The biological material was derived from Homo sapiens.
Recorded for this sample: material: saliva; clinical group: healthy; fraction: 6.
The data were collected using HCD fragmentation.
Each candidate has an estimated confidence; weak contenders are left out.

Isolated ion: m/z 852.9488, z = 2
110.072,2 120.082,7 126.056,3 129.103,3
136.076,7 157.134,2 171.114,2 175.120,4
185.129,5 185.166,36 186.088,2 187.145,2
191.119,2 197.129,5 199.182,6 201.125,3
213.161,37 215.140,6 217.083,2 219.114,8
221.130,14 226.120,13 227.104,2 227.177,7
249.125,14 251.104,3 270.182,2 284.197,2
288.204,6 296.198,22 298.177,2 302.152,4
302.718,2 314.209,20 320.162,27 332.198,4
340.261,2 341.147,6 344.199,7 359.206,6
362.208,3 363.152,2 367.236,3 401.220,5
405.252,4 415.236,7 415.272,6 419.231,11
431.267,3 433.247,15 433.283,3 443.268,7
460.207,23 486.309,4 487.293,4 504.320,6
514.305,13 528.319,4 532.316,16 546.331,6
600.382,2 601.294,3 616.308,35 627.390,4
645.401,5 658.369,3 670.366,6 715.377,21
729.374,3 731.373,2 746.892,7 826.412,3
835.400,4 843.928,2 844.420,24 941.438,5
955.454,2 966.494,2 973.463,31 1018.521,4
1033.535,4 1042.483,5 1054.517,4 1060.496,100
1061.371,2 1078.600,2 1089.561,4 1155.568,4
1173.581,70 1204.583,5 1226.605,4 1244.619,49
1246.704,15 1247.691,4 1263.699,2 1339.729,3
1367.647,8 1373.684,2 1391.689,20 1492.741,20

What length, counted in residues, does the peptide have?
A total of 15 residues.

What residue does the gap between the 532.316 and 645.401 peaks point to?
Between the peaks lies a gap of 113.085, matching leucine or isoleucine (L/I), for which the residue mass is 113.084.

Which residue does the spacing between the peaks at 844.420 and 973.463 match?
Peak-to-peak difference 129.043; matches glutamate (E), residue mass 129.043.

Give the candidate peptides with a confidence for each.
VLTFALSEEVRPQDT
Probability: 99%

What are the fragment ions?
120.082 → F immonium
157.134 → internal AL-CO
185.129 → internal AL
185.166 → a2
187.145 → internal LT-CO
191.119 → internal FA-CO
197.129 → internal LT-H2O
201.125 → internal LS
213.161 → b2
215.140 → internal LT
217.083 → y2-H2O
219.114 → internal FA
221.130 → internal TF-CO
226.120 → internal PQ
249.125 → internal TF
296.198 → b3-H2O
302.152 → internal TFA-H2O
314.209 → b3
320.162 → internal TFA
332.198 → internal FAL
341.147 → internal PQD
344.199 → internal LTF-H2O
362.208 → internal LTF
363.152 → y3
419.231 → internal FALS
433.247 → internal LTFA
443.268 → b4-H2O
460.207 → y4
504.320 → a5
514.305 → b5-H2O
532.316 → b5
616.308 → y5
627.390 → b6-H2O
645.401 → b6
715.377 → y6
826.412 → y7-H2O
844.420 → y7
955.454 → y8-H2O
973.463 → y8
1042.483 → y9-H2O
1060.496 → y9
1155.568 → y10-H2O
1173.581 → y10
1226.605 → y11-H2O
1244.619 → y11
1373.684 → y12-H2O
1391.689 → y12
1492.741 → y13

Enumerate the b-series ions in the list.
b2, b3, b5 and b6.

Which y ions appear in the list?
y3, y4, y5, y6, y7, y8, y9, y10, y11, y12 and y13.

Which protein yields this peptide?
Puromycin-sensitive aminopeptidase (NPEPPS, P55786), residues 795 to 809.